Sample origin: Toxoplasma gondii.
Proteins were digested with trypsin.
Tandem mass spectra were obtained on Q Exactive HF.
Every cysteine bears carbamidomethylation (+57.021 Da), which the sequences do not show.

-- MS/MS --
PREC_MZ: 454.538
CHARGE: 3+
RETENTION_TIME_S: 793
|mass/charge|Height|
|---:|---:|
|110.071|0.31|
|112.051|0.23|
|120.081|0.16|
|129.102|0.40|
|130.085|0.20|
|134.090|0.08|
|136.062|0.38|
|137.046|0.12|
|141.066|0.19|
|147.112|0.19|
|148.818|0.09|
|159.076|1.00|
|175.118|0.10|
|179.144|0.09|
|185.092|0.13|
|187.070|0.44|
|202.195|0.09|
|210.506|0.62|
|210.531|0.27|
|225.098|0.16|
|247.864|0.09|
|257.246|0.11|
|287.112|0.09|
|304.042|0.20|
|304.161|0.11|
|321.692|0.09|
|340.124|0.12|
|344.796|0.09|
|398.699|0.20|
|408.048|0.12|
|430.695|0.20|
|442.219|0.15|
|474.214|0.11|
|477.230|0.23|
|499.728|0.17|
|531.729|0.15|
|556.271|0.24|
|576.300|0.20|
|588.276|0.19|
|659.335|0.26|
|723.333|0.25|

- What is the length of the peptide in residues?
  Its length is 13 residues.

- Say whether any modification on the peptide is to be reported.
  Yes, specifically oxidation on M7.

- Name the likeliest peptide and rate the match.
  DALDSHM[+15.9949]VGGTDK - confident, 99%

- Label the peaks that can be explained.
  147.112,y1 +K
477.230,y5
576.300,y6 +V
723.333,y7 +M[+15.9949]
430.695,y8^2 +H
474.214,y9^2 +S
531.729,y10^2 +D
588.276,y11^2 +L
187.070,b2 +DA
129.102,y1-H2O
130.085,y1-NH3
659.335,y7-CH4SO
398.699,y8-CH4SO^2
442.219,y9-CH4SO^2
499.728,y10-CH4SO^2
556.271,y11-CH4SO^2
159.076,a2
225.098,SH internal
340.124,DSH internal
110.071,H immonium

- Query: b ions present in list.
  b2.

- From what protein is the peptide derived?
  Delta-aminolevulinic acid dehydratase (PBGS, S8F7E9), residues 526 to 538.

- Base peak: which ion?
  The peak at m/z 159.076 comes from a2, that is, the first 2 residues (DA), charge 1+, minus CO.

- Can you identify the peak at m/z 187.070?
  The m/z 187.070 peak is b2, meaning the first 2 residues (DA), charge 1+.